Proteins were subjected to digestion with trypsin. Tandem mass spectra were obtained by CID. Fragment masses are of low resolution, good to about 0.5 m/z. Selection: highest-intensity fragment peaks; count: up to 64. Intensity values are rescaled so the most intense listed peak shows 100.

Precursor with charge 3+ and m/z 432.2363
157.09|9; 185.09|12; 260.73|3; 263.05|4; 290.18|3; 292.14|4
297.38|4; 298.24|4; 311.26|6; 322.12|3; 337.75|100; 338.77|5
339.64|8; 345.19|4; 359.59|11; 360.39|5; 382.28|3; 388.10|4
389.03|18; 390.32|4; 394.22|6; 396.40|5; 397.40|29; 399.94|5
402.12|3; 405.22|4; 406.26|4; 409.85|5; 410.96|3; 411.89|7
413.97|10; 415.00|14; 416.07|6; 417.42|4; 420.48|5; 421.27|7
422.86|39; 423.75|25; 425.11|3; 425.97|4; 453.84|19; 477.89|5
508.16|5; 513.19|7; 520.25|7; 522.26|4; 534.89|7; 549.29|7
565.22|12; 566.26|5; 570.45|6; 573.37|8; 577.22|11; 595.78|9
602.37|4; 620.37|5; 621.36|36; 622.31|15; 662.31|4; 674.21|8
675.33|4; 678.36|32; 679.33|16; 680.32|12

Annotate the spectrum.
290.18 is y2 +DR | 389.03 is y3 +V | 520.25 is y4 +M | 577.22 is y5 +G | 674.21 is y6 +P | 337.75 is y6++ | 508.16 is b5 | 621.36 is b6 +L | 359.59 is b7++ +P | 453.84 is b9++ +GM | 157.09 is y1-H2O | 622.31 is b6 isotope | 675.33 is y6 isotope

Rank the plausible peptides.
VTHAVLPGMVDR
Estimated confidence: 99%

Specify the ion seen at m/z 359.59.
The m/z 359.59 peak is b7++, meaning the first 7 residues (VTHAVLP), charge 2+.

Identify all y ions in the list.
y2, y3, y4, y5 and y6.

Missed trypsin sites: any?
No missed cleavages.

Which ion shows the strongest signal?
For m/z 337.75, the assignment is y6++: the last 6 residues (PGMVDR), charge 2+.